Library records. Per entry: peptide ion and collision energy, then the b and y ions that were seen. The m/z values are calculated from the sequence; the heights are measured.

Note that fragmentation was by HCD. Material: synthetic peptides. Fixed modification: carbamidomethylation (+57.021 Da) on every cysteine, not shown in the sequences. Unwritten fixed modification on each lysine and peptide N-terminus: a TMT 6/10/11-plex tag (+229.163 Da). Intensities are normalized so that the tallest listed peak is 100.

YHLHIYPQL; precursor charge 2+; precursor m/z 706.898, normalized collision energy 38
132.1019	1	y1
260.1605	16	y2
357.2133	64	y3
390.7213	100	b4 2+
393.2336	20	b1
447.2634	23	b5 2+
520.2766	10	y4
528.7950	8	b6 2+
530.2924	65	b2
577.3214	2	b7 2+
641.3507	2	b8 2+
643.3765	91	b3
780.4354	71	b4
893.5195	25	b5
1056.5828	10	b6

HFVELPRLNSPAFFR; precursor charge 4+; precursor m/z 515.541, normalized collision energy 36
175.1190	19	y1
184.1182	7	b1 2+
257.6524	18	b2 2+
307.1866	9	b3 2+
319.1765	8	y5 2+
322.1874	7	y2
367.2291	100	b1
370.2203	1	b7 3+
371.7079	17	b4 2+
428.2499	2	b5 2+
445.9294	1	b9 3+
469.2558	21	y3
514.2975	57	b2
540.2929	22	y4
554.3065	2	y9 2+
554.8269	3	b7 2+
602.8329	72	y10 2+
611.3689	1	b8 2+
613.3660	11	b3
637.3456	21	y5
659.3749	38	y11 2+
668.3904	13	b9 2+
711.9064	16	b10 2+
723.8962	90	y12 2+
742.4086	21	b4
773.4304	21	y13 2+
795.9514	4	b12 2+
838.4206	6	y7
846.9647	3	y14 2+
855.4926	5	b5
951.5047	10	y8

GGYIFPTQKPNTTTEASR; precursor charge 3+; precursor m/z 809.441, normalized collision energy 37
175.1190	31	y1
262.1510	5	y2
287.1917	10	b1
333.1881	29	y3
344.2131	14	b2
462.2307	5	y4
507.2765	73	b3
563.2784	6	y5
620.3605	90	b4
664.3260	8	y6
667.3673	12	y10 2+
725.9266	50	b9 2+
731.3966	7	y11 2+
765.3737	8	y7
767.4290	77	b5
781.9204	4	y12 2+
830.4468	39	y13 2+
831.4744	20	b11 2+
864.4817	3	b6
879.4166	7	y8
881.9982	5	b12 2+
903.9810	16	y14 2+
960.5231	6	y15 2+
965.5294	9	b7
976.4694	100	y9
983.0460	4	b14 2+
1042.0547	1	y16 2+
1047.5673	9	b15 2+
1070.5654	3	y17 2+
1083.0858	4	b16 2+
1093.5880	11	b8
1126.6018	15	b17 2+
1333.7273	9	y10
1450.8458	2	b9
1461.7859	6	y11
1562.8336	5	y12
1659.8864	20	y13
1806.9547	3	y14

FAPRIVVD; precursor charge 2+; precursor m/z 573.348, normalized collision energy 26
233.1132	6	y2
332.1816	1	y3
351.2184	10	b4 2+
377.2386	6	b1
407.7605	3	b5 2+
448.2757	6	b2
457.2947	15	b6 2+
506.8289	100	b7 2+
698.4196	6	y6
769.4567	8	y7
913.5821	2	b6

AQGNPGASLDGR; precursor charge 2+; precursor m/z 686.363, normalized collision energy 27
175.1190	3	y1
232.1404	100	y2
301.2073	11	b1
347.1674	2	y3
429.2659	8	b2
486.2874	2	b3
600.3303	18	b4
754.4045	1	b6
772.3948	8	y8
825.4417	3	b7
886.4377	1	y9
912.4736	2	b8
943.4592	3	y10
1025.5577	1	b9
1071.5178	4	y11
1140.5847	31	b10

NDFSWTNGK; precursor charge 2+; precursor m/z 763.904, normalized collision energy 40
344.2131	28	b1
376.2757	26	y1
433.2972	25	y2
459.2401	100	b2
547.3401	22	y3
606.3085	26	b3
648.3878	30	y4
693.3405	33	b4
834.4671	9	y5
879.4199	9	b5
921.4991	11	y6
980.4675	5	b6
1068.5675	5	y7
1094.5105	4	b7

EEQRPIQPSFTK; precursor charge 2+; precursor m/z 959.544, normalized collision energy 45
359.2128	86	b1
376.2757	64	y1
477.3234	30	y2
488.2554	100	b2
616.3140	73	b3
624.3918	19	y3
711.4238	16	y4
772.4151	27	b4
808.4766	68	y5
936.5352	11	y6
982.5519	17	b6
1110.6105	7	b7
1146.6720	10	y8
1542.8114	5	b11

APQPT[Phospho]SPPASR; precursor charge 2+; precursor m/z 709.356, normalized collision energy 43
175.1190	36	y1
262.1510	4	y2
264.1505	3	y5 2+
301.2073	100	b1
398.2601	7	b2
430.2408	9	y4
526.3187	45	b3
527.2936	46	y5
614.3256	20	y6

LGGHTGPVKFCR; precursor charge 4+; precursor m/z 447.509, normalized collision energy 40
175.1190	22	y1
297.6817	12	b4 2+
335.1496	4	y2
343.2543	11	b1
348.2055	5	b5 2+
376.7163	3	b6 2+
400.2757	32	b2
420.2416	7	y4 2+
425.2426	1	b7 2+
457.2972	100	b3
469.7758	7	y5 2+
474.7769	1	b8 2+
482.2180	6	y3
518.3022	19	y6 2+
538.3060	4	b11 3+
546.8129	25	y7 2+
594.3561	6	b4
597.3367	15	y8 2+
839.4759	2	y4
1092.6185	1	y7

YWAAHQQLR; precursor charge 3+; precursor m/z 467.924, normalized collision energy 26
175.1190	27	y1
341.1932	91	y5 2+
376.7117	18	y6 2+
393.2336	9	b1
416.2616	27	y3
429.7266	27	b5 2+
493.7559	18	b6 2+
544.3202	100	y4
557.7852	18	b7 2+
579.3129	18	b2
650.3500	55	b3
681.3791	45	y5
721.3871	100	b4
752.4162	9	y6

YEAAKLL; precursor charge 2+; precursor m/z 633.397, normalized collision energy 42
393.2336	63	b1
511.3078	58	b5 2+
522.2761	100	b2
567.8498	15	b6 2+
593.3132	75	b3
602.4438	31	y3
664.3503	68	b4
673.4810	26	y4
744.5181	31	y5
873.5607	24	y6

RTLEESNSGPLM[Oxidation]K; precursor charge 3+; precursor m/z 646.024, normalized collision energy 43
193.6393	7	b1 2+
244.1631	9	b2 2+
300.7052	5	b3 2+
318.7012	4	y3 2+
365.2265	27	b4 2+
367.2276	9	y4 2+
376.2757	100	y1
386.2713	15	b1
429.7478	33	b5 2+
473.2638	20	b6 2+
487.3190	5	b2
523.3112	31	y2
530.2852	47	b7 2+
573.8013	18	b8 2+
600.4031	5	b3
602.3120	27	b9 2+
636.3952	13	y3
650.8384	5	b10 2+
729.4457	15	b4
733.4479	4	y4
790.4694	2	y5
858.4882	20	b5
945.5203	7	b6
1059.5632	9	b7
1146.5952	4	b8
1203.6167	9	b9

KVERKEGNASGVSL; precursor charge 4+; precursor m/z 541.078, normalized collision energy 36
132.1019	16	y1
219.1339	28	y2
486.6518	2	b6 3+
543.6732	1	b8 3+
567.3522	2	b9 3+
596.3629	10	b10 3+
615.3701	100	b11 3+
648.3929	53	b12 3+
677.4036	23	b13 3+
894.0408	1	b10 2+
922.5515	9	b11 2+

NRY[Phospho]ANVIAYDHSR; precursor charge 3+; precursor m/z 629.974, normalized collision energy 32
175.1190	31	y1
250.6608	5	b2 2+
262.1510	13	y2
339.1537	6	y5 2+
344.2131	6	b1
374.6723	6	y6 2+
399.2099	100	y3
407.6942	5	b4 2+
431.2143	5	y7 2+
464.7156	42	b5 2+
514.2498	71	b6 2+
570.7919	59	b7 2+
606.3104	39	b8 2+
677.3002	32	y5
687.8421	6	b9 2+
745.3555	100	b10 2+
748.3373	60	y6
814.3810	6	b4
857.4010	11	b12 2+
861.4213	31	y7
928.4240	9	b5
960.4897	7	y8
1027.4923	11	b6